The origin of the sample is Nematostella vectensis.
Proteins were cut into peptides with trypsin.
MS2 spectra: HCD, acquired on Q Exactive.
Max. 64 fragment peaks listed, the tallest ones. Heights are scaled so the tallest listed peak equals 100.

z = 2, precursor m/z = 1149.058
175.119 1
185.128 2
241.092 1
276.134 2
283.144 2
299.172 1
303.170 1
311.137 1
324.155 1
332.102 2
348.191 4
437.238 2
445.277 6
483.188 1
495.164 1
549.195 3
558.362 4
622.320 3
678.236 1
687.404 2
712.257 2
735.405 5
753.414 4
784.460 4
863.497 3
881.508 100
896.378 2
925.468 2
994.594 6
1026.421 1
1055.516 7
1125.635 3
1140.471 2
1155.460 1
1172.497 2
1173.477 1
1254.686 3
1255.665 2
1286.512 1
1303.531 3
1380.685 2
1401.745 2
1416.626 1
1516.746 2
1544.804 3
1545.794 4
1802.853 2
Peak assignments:
445.277: y4
558.362: y5
687.404: y6
784.460: y7
881.508: y8
994.594: y9
1125.635: y10
1254.686: y11
1401.745: y12
1802.853: y16
185.128: b2
348.191: b3
896.378: b8
1172.497: b10
1303.531: b11
1416.626: b12
863.497: y8-H2O
1026.421: b9-NH3
1155.460: b10-NH3
1286.512: b11-NH3
283.144: int(YF-CO)
299.172: int(IGQ)
311.137: int(YF)
324.155: int(PPE)
437.238: int(IPPE)
483.188: int(YFGD)
622.320: int(PPEIGQ)
Top hit: ALYFGDNDFEMIPPEIGQLK (very strong, 99%)
Formula: C106H157N23O32S
Monoisotopic mass: 2296.1086 Da
Bonds covered: 12 of 19
Source protein: Disease resistance R13L4/SHOC-2-like LRR domain-containing protein (NEMVEDRAFT_v1g173264, A7SQP8)
Order not shown by the fragments: A1-L2, G5-D8, G17-K20